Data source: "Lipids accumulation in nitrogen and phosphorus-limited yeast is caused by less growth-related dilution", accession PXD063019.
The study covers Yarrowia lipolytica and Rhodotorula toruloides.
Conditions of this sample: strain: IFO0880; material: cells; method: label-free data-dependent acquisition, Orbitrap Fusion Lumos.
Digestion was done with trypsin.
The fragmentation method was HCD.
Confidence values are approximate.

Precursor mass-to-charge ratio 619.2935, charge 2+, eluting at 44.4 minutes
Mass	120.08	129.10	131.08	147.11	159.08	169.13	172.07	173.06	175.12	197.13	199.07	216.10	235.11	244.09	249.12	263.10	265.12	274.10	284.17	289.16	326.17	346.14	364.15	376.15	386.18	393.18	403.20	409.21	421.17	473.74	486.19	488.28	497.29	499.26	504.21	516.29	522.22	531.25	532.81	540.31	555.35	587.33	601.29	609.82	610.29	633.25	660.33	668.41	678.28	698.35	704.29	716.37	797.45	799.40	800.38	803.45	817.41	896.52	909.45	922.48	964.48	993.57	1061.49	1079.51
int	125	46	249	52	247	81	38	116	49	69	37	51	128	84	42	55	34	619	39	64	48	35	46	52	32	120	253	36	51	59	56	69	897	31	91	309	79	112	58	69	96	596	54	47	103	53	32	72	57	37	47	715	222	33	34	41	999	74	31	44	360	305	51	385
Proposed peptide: SADFTEALNNR
Estimated confidence: very high
Chemical formula: C51H80N16O20 | Calculated mass: 1236.5735 Da | Error: -0.8 ppm | Measured neutral mass: 1236.572 Da
Annotated peaks: 175.12 [y1] | 289.16 [y2] | 403.20 [y3] | 516.29 [y4] | 587.33 [y5] | 716.37 [y6] | 817.41 [y7] | 409.21 [y7^2+] | 964.48 [y8] | 1079.51 [y9] | 159.08 [b2] | 274.10 [b3] | 421.17 [b4] | 522.22 [b5] | 386.18 [y3-17] | 499.26 [y4-17] | 698.35 [y6-18] | 799.40 [y7-18] | 800.38 [y7-17] | 473.74 [y8-18^2+] | 1061.49 [y9-18] | 531.25 [y9-18^2+] | 504.21 [b5-18] | 633.25 [b6-18] | 704.29 [b7-18] | 131.08 [a2] | 393.18 [a4] | 610.29 [prec-18^2+] | 235.11 [internal DF-28] | 249.12 [internal FT] | 263.10 [internal DF] | 346.14 [internal DFT-18] | 364.15 [internal DFT] | 120.08 [immonium F]
Likely interfering peptide: DGAPVEITGLHK/2 at m/z 618.83, with 147.11 [y1] | 173.06 [b2] | 244.09 [b3] | 284.17 [y2] | 668.41 [y6] | 797.45 [y7] | 896.52 [y8] | 993.57 [y9]